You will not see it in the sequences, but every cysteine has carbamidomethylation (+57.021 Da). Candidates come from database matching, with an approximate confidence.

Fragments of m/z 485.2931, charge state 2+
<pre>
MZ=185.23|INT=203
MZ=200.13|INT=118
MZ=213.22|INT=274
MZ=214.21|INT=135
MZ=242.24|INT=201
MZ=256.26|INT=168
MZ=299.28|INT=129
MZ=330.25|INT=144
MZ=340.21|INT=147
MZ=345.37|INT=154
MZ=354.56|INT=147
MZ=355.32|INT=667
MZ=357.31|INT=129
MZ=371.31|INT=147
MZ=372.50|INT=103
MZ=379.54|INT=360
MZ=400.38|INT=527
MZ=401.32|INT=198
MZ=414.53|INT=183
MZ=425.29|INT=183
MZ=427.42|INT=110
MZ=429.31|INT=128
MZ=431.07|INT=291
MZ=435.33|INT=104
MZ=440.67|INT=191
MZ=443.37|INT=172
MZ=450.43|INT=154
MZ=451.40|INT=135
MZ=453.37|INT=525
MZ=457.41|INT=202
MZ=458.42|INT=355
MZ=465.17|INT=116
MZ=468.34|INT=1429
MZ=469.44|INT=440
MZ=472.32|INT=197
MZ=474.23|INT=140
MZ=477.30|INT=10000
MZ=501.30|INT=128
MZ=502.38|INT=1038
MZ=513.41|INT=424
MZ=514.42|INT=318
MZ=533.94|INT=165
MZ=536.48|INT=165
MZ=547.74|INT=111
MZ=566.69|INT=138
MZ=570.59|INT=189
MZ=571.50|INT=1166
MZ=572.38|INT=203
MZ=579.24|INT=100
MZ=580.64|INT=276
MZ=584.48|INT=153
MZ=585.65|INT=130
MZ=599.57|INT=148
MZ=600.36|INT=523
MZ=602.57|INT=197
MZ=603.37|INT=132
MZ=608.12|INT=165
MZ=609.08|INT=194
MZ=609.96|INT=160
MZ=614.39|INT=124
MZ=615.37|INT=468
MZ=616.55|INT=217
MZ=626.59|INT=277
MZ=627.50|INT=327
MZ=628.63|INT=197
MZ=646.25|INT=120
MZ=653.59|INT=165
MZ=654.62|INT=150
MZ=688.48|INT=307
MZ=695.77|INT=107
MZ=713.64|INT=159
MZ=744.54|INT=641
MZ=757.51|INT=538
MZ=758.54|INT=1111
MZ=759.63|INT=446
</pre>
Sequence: LVMLLTNR[+10.0083]
Conf.: medium, 80%
Next best: none of these - very low, 20%
Precursor neutral mass: 968.572 Da
Fragment assignments:
- y3, 400.38
- y4, 513.41
- y5, 626.59
- b2, 213.22
- b4, 457.41
- y3 13C, 401.32

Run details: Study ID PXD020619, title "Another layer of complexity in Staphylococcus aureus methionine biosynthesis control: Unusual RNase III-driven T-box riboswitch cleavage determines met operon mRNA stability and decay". Organism: Staphylococcus aureus subsp. aureus str. Newman. Peptides were produced with trypsin as the protease. Fragmentation by CID. Low-resolution MS/MS; allow 0.5 m/z on fragment masses.